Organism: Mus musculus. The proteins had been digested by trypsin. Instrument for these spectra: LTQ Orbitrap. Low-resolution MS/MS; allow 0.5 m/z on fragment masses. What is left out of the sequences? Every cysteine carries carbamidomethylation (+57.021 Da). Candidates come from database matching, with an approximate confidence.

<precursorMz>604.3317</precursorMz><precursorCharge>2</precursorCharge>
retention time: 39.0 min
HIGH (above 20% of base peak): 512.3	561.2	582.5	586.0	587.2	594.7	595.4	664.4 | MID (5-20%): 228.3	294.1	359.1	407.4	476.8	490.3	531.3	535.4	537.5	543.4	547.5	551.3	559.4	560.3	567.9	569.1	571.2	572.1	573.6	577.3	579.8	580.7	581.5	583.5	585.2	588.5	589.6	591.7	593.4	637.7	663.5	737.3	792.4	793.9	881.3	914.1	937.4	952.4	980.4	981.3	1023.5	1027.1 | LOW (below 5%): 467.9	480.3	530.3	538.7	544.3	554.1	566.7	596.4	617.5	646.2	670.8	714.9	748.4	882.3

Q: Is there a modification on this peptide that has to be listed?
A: Yes. Modification(s): a heavy SILAC label on R10.

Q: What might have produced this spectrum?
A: IAACQEQILR[Label:13C(6)] - 0.99

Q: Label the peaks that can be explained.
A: a3 at 228.3, y2 at 294.1, y3 at 407.4, y7++ at 476.8, y8++ at 512.3, y4 at 535.4, parent-H2O++ at 595.4, y5-H2O at 646.2, y5 at 664.4, y6 at 792.4, y7 at 952.4, y8 at 1023.5